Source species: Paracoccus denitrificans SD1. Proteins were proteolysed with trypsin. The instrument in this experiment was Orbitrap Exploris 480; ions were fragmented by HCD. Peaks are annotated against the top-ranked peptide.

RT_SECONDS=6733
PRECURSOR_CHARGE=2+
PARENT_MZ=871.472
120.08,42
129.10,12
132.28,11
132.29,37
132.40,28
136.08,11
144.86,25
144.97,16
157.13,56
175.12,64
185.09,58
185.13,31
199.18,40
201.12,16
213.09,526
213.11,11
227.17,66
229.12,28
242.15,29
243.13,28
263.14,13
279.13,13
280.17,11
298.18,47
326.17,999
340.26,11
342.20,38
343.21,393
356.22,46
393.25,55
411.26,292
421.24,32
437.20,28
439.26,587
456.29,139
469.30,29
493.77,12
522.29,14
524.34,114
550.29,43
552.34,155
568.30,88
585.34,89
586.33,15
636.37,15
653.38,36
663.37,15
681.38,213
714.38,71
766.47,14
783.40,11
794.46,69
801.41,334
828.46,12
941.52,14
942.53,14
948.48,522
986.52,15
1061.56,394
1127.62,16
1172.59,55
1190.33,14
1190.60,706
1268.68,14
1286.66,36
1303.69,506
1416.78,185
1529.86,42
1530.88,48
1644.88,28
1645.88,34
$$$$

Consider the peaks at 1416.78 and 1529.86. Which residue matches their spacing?
Gap 113.08: leucine or isoleucine (L/I), residue mass 113.08.

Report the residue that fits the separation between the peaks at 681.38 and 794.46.
The gap comes to 113.08. The residue that fits is leucine or isoleucine (L/I), residue mass 113.08.

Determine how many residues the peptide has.
It contains 15 residues.

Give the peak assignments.
175.12: y1 | 343.21: y3 | 456.29: y4 | 585.34: y5 | 714.38: y6 | 801.41: y7 | 948.48: y8 | 1061.56: y9 | 1190.60: y10 | 1303.69: y11 | 1416.78: y12 | 1529.86: y13 | 1644.88: y14 | 213.09: b2 | 326.17: b3 | 439.26: b4 | 552.34: b5 | 681.38: b6 | 794.46: b7 | 1286.66: b11 | 783.40: y7-H2O | 1172.59: y10-H2O | 421.24: b4-H2O | 663.37: b6-H2O | 185.09: a2 | 298.18: a3 | 411.26: a4 | 524.34: a5 | 653.38: a6 | 766.47: a7 | 199.18: LL-CO internal | 201.12: DL-CO internal | 227.17: LL internal | 229.12: DL internal | 243.13: IE internal | 340.26: LLI internal | 342.20: DLL internal | 356.22: LIE internal | 469.30: LLIE internal | 120.08: immonium F | 1530.88: y13 13C | 1645.88: y14 13C

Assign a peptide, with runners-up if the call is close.
PDLLIELFSEEIPAR (0.99)

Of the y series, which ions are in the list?
y1, y3, y4, y5, y6, y7, y8, y9, y10, y11, y12, y13 and y14.

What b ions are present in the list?
b2, b3, b4, b5, b6, b7 and b11.

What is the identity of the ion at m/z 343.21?
m/z 343.21 is identified as y3, representing the last 3 residues (PAR), charge 1+.

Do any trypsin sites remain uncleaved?
No site was missed.